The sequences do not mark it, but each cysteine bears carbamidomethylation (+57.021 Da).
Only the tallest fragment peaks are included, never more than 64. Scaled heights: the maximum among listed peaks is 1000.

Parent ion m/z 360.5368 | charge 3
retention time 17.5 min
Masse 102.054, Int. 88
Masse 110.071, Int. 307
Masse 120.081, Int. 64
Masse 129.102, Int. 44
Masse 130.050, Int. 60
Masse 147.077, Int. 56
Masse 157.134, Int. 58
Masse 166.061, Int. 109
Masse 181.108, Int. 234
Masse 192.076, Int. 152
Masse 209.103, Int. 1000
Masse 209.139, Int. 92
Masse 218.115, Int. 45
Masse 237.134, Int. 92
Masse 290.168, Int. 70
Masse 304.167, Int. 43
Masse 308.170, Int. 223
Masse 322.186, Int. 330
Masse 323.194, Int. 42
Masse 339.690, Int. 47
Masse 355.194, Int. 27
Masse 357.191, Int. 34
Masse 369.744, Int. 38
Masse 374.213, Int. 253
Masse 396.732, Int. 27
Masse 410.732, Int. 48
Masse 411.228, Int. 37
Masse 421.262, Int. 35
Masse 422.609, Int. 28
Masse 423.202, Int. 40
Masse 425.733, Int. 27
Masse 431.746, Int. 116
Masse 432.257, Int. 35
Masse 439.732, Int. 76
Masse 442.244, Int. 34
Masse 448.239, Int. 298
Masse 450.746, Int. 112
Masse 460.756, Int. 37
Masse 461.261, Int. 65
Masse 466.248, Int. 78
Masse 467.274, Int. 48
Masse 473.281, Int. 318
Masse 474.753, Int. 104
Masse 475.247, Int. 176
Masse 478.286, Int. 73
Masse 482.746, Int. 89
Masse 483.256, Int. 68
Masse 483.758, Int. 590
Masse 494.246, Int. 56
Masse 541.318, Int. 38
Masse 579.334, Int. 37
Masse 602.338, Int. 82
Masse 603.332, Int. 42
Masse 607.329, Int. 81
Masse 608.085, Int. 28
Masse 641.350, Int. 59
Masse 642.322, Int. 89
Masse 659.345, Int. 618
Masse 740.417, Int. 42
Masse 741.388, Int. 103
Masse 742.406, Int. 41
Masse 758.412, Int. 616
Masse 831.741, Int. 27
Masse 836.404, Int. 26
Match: LAHVGEVRAQ (firm, 99%)
Modifications: none | Calculated mass: 1078.5883 Da | Error: +0.2 ppm | Intensity explained: 78% | Cleavages seen: 9 of 9 | Protein: Serpin B9 (SERPINB9, P50453) | Protein positions: 206-215 | Protein's organism: Homo sapiens | Measured neutral mass: 1078.589 Da
Assigned peaks:
  147.08 y1
  218.12 y2
  374.21 y3
  473.28 y4
  659.35 y6
  758.41 y7
  448.24 y8++
  483.76 y9++
  322.19 b3
  421.26 b4
  478.29 b5
  607.33 b6
  304.17 b6++
  431.75 b8++
  467.27 b9++
  130.05 y1-NH3
  357.19 y3-NH3
  642.32 y6-NH3
  740.42 y7-H2O
  741.39 y7-NH3
  439.73 y8-NH3++
  474.75 y9-H2O++
  475.25 y9-NH3++
  157.13 a2
  181.11 internal AH-CO
  209.10 internal AH
  209.14 internal HV-CO
  237.13 internal HV
  308.17 internal AHV
  102.05 imm. E
  110.07 imm. H

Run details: organism=Homo sapiens. Fragmentation method: HCD.